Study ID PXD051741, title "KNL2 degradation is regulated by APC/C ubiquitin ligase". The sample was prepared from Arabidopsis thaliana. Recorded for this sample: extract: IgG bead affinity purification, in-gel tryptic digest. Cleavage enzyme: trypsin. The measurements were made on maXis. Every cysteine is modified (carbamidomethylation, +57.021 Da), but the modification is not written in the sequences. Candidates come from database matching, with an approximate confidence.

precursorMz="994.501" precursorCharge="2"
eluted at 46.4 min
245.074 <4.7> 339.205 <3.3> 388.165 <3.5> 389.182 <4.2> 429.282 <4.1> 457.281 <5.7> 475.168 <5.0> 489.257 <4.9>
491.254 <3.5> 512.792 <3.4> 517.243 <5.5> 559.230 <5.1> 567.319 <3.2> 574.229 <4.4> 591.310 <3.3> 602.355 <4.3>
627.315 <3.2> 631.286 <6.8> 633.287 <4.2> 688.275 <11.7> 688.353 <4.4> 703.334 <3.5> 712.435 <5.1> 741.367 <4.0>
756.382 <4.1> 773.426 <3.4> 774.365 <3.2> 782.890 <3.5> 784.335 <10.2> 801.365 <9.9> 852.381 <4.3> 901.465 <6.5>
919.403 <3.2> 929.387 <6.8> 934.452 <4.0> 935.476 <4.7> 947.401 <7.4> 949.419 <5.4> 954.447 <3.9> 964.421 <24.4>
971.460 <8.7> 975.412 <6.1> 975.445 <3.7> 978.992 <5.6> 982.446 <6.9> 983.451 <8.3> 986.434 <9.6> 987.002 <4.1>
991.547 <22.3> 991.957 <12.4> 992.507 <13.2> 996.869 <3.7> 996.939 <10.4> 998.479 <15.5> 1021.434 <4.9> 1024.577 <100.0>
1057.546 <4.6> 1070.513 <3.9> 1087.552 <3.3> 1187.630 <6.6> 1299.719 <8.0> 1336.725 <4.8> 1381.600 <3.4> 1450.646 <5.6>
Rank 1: NVTDEELYPPLDINTVR
Confidence in the match: 0.90
Explained intensity: 38%
Bonds covered: 5 of 16
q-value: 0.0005
Order not shown by the fragments: N1-E5, P9-D12, I13-R17
Assignments:
602.355 y5
1024.577 y9
512.792 y9²⁺
1187.630 y10
559.230 b5
688.275 b6
801.365 b7
964.421 b8
784.335 b7-NH3
947.401 b8-NH3
475.168 internal TDEE